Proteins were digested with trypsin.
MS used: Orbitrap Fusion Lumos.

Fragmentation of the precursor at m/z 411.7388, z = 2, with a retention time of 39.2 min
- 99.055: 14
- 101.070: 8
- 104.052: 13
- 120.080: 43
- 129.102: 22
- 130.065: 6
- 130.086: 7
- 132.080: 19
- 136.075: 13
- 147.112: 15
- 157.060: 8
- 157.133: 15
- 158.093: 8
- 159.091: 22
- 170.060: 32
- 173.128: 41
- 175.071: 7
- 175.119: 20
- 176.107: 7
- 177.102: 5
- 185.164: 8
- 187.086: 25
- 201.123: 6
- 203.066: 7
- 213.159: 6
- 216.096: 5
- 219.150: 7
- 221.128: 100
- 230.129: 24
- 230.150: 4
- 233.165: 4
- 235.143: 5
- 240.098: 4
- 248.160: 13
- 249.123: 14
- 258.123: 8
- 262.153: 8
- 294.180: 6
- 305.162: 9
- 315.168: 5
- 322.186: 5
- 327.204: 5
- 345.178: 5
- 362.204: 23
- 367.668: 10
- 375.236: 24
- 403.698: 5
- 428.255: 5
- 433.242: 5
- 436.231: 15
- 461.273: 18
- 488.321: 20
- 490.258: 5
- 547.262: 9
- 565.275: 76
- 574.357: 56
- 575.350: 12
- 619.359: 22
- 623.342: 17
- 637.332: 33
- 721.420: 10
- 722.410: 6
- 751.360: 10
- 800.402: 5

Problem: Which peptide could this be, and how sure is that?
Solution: TFLVNTK
Conf.: 99%

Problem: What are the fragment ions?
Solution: {"imm F": 120.080, "y1-H2O": 129.102, "y1-NH3": 130.086, "y1": 147.112, "a2": 221.128, "y2-H2O": 230.150, "y2": 248.160, "b2": 249.123, "VNT internal": 315.168, "LVN internal": 327.204, "y3-NH3": 345.178, "b3": 362.204, "b4": 461.273, "y5": 574.357, "y6": 721.420}

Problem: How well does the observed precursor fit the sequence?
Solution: Taking 411.7396 as the calculated m/z, the error equals -2.0 ppm.

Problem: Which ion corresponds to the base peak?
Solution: That's a2 at m/z 221.128, in other words the first 2 residues (TF), charge 1+, minus CO.

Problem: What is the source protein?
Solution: Rab effector MyRIP (MYRIP, Q8NFW9), residues 72 to 78.

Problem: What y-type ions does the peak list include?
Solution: y1, y2, y5 and y6.